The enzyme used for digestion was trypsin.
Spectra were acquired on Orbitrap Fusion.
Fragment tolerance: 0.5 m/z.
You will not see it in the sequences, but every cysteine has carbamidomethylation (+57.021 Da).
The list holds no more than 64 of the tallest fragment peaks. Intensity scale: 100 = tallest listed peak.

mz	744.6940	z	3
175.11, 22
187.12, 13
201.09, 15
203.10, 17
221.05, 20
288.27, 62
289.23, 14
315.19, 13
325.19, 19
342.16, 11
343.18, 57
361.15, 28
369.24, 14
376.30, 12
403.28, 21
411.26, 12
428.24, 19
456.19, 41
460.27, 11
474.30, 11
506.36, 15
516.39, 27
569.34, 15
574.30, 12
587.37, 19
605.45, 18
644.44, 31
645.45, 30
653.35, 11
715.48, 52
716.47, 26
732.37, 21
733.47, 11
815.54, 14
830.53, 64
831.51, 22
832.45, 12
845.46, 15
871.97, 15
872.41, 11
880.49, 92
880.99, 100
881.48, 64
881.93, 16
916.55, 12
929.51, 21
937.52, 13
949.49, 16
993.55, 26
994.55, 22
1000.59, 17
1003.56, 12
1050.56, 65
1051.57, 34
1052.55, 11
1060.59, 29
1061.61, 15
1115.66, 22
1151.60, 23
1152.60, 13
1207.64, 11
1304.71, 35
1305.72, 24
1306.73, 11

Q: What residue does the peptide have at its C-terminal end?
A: Arginine (R)

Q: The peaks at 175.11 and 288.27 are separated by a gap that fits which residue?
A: That is a gap of 113.16, so it matches leucine or isoleucine (L/I) (residue mass 113.08).

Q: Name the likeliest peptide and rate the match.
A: YGATLVSCGATTGYDAQIDLR
Confidence in the match: 99%

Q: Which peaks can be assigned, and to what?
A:
- y1, 175.11
- b2-18, 203.10
- b2, 221.05
- y2, 288.27
- y3, 403.28
- b5, 506.36
- y4, 516.39
- b6-18, 587.37
- b6, 605.45
- y5, 644.44
- y6, 715.48
- y6 M+1, 716.47
- y7, 830.53
- y7 M+1, 831.51
- y8, 993.55
- y9, 1050.56
- y9 M+1, 1051.57
- y10, 1151.60
- y10 M+1, 1152.60

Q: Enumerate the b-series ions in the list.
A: b2, b5 and b6.

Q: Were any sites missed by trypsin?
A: Count: 0.